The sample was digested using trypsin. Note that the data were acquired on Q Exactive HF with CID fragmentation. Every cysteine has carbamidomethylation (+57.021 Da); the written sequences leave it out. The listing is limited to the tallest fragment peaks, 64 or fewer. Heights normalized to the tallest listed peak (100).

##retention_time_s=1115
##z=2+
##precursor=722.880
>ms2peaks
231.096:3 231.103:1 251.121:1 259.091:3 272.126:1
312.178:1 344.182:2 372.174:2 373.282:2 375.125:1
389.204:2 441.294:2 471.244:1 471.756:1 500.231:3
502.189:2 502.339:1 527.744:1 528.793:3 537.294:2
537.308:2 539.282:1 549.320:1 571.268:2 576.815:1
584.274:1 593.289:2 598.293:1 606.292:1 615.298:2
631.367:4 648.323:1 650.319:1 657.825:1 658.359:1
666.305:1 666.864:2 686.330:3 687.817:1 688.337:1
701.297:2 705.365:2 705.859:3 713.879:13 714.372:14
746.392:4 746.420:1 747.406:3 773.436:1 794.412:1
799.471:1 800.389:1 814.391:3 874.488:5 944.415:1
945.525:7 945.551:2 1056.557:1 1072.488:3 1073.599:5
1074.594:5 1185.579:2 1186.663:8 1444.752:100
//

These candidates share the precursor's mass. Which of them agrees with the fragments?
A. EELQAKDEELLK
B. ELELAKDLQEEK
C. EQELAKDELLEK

EELQAKDEELLK, candidate A. How many b and y ions match? 17 for A, 4 for B and 8 for C.

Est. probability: 99%
Matched peaks:
a2 231.096
b2 259.091
a3 344.182
b3 372.174
y3 373.282
b4 500.231
b9-H2O(2+) 527.744
y9(2+) 537.294
b5 571.268
b10-H2O(2+) 584.274
b10(2+) 593.289
y5 631.367
y11(2+) 658.359
prec-H2O(2+) 713.879
prec-NH3(2+) 714.372
y6 746.392
b7 814.391
y7 874.488
y8 945.525
y9-NH3 1056.557
b9 1072.488
y9 1073.599
y9 13C 1074.594
b10 1185.579
y10 1186.663
prec 1444.752